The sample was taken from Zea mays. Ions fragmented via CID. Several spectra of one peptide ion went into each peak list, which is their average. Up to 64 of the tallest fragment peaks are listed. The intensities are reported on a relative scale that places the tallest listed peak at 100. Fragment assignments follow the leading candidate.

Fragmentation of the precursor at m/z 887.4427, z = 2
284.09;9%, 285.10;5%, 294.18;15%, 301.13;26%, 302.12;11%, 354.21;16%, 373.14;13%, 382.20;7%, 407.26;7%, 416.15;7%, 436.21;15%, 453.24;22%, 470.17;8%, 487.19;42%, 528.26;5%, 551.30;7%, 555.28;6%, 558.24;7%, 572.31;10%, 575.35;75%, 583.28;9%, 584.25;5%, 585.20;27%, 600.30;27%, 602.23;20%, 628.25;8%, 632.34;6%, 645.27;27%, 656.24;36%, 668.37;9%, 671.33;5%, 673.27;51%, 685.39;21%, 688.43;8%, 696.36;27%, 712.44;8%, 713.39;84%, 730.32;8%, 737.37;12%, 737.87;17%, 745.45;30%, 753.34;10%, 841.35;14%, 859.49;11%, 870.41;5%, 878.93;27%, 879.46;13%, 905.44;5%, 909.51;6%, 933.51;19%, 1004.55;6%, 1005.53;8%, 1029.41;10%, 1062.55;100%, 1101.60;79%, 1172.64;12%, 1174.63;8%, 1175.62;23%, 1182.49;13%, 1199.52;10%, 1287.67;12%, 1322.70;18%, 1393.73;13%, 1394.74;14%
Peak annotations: b2-NH3 = 284.09, y2 = 294.18, b2 = 301.13, b2 isotope = 302.12, internal WDA = 373.14, y3 = 407.26, internal NWD = 416.15, b3-NH3 = 470.17, internal NWDA = 487.19, y11++ = 551.30, y5 = 575.35, b4-NH3 = 585.20, b4 = 602.23, a5 = 645.27, b5-NH3 = 656.24, b5 = 673.27, y6 = 688.43, y14++ = 737.37, y14++ isotope = 737.87, y7 = 745.45, b7 = 841.35, parent-NH3++ = 878.93, y9 = 933.51, y10 = 1004.55, b9 = 1029.41, y11 = 1101.60, y12 = 1172.64, b11-NH3 = 1182.49, b11 = 1199.52, y13 = 1287.67
Candidate: WNWDAPAGMGIPAIFK
Match probability: 0.99
Next best: none
Elemental formula: C85H120N20O20S | Intensity explained: 54% | Backbone bonds with an ion: 11 of 15